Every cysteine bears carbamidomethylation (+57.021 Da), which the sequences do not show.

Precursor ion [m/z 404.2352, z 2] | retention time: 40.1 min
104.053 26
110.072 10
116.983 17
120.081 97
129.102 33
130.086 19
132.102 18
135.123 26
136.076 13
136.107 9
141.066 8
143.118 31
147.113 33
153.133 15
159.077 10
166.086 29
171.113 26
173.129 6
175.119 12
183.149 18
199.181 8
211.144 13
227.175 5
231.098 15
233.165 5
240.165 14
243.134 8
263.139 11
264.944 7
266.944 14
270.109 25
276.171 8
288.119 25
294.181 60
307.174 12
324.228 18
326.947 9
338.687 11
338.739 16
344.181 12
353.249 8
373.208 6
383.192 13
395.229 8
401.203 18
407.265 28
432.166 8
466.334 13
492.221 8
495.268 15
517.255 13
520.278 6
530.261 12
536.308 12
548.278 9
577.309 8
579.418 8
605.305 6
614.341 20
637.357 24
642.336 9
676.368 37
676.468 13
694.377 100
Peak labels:
120.081: imm(F)
129.102: y1-H2O
130.086: y1-NH3
141.066: internal-GT-H2O
143.118: a2
147.113: y1
159.077: internal-GT
171.113: b2
231.098: internal-TE
243.134: internal-EL
270.109: internal-GTE-H2O
276.171: y2-H2O
288.119: internal-GTE
294.181: y2
338.687: y6-H2O 2+
344.181: internal-TEL
373.208: a4
383.192: b4-H2O
395.229: parent-H2O 2+
401.203: b4
407.265: y3
536.308: y4
637.357: y5
676.368: y6-H2O
694.377: y6
First choice: LGTELFK
Confidence: 0.99
PTMs: none; Theoretical neutral mass: 806.4538 Da; Backbone bonds with an ion: 6 of 6; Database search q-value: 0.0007; From protein: Myosin-2 (Myh2, G3UW82); Protein positions: 1484-1490; Measured neutral mass: 806.456 Da; Residues whose order the peaks leave open: none

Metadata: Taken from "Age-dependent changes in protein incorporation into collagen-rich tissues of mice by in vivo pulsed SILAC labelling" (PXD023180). The sample comes from Mus musculus. Sample conditions: treatment: pulsed SILAC heavy lysine diet. Enzymatic digestion was performed using trypsin. The fragmentation method was HCD.